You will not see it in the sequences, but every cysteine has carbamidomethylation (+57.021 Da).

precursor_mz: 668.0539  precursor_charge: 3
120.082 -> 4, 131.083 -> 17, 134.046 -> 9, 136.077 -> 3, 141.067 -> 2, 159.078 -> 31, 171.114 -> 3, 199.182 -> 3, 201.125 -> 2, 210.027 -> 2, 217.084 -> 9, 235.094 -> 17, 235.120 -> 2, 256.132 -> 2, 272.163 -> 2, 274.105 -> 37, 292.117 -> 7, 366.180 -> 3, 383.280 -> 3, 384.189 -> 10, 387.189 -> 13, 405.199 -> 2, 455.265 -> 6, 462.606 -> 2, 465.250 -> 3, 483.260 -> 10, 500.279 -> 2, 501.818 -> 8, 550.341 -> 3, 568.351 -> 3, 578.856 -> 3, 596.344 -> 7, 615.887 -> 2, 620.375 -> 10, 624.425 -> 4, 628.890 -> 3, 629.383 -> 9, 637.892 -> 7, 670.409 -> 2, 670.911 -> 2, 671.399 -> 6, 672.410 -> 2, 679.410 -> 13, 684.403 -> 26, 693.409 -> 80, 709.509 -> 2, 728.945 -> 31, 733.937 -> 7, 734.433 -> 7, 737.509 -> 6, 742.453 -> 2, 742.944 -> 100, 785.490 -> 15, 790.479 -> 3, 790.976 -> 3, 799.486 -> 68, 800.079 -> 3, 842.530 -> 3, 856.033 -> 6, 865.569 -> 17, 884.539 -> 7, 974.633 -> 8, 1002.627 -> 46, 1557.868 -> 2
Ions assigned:
ion	m/z
internal GT-CO	131.083
y1	134.046
internal GT-H2O	141.067
internal GT	159.078
internal GL	171.114
a2	199.182
y2-H2O	217.084
y2	235.094
internal HP	235.120
internal PGT	256.132
internal IGT	272.163
y3-H2O	274.105
y3	292.117
b3	383.280
internal PGTQ	384.189
y4-H2O	387.189
y4	405.199
internal PGTQV	483.260
y5-H2O	500.279
b9 2+	501.818
b10 2+	550.341
b11 2+	578.856
internal PGTQVL	596.344
b12-H2O 2+	620.375
b6	624.425
b12 2+	629.383
b13-H2O 2+	684.403
b13 2+	693.409
a7	709.509
b14-H2O 2+	733.937
b14-NH3 2+	734.433
b7	737.509
b14 2+	742.944
b15-H2O 2+	790.479
b15-NH3 2+	790.976
b15 2+	799.486
b16 2+	856.033
b8	865.569
b17 2+	884.539
a9	974.633
b9	1002.627
Candidate: LLRGLAIQHPGTQVLIGTD (very strong)
Precursor error: +1.4 ppm
Share of listed intensity explained: 84%
Cleavages seen: 14 of 18
Observed mass: 2001.140 Da
Cleavage: one end was not made by the enzyme
Residues whose order the peaks leave open: L1-R3, G4-A6

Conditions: Proteins were digested with trypsin. For these measurements the instrument was Orbitrap Exploris 480 and fragmentation was done by HCD.